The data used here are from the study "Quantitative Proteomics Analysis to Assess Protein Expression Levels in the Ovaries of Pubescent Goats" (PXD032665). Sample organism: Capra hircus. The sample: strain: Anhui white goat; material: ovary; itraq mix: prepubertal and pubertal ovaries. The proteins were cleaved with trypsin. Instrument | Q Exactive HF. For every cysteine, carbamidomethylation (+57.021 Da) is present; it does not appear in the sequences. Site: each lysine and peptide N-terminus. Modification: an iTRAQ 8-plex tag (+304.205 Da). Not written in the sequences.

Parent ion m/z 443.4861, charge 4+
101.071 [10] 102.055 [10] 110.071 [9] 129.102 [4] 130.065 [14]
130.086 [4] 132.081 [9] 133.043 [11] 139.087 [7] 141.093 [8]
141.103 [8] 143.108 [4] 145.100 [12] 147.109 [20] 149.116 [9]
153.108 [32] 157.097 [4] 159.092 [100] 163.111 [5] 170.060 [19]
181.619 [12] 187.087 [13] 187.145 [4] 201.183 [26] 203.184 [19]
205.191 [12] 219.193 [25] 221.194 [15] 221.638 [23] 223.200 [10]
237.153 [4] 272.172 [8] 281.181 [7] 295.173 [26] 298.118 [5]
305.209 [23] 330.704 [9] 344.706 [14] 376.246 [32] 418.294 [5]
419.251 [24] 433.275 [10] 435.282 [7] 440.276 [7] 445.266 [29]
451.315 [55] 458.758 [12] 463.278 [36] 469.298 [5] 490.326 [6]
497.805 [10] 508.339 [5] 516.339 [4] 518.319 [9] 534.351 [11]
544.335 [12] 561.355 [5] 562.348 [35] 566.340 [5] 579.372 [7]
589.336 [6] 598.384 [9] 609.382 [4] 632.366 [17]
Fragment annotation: 451.315 is y1 +K, 566.340 is y2 +D, 221.638 is b1 2+ +H, 589.336 is b2 +F, 295.173 is b2 2+, 344.706 is b3 2+ +V, 458.758 is b5 2+ +LD, 102.055 is imm(E), 110.071 is imm(H), 133.043 is imm(C(cam)), 305.209 is whole tag
Suggested sequence: HFVLDECDK
ID confidence: 99%
Competing matches: none found
Modifications: only the fixed ones; Molecular formula: C64[13C]14H123N19[15N]2O23S; Error: -4.4 ppm; Explained intensity: 21%; Cleavages seen: 6 of 8; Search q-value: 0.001; Protein match: Spliceosome RNA helicase DDX39B (DDX39A, A0A452F7H2); Residues: 191-199; Taxon: Capra hircus; Precursor neutral mass: 1769.915 Da; Residues whose order the peaks leave open: L4-D5, E6-C7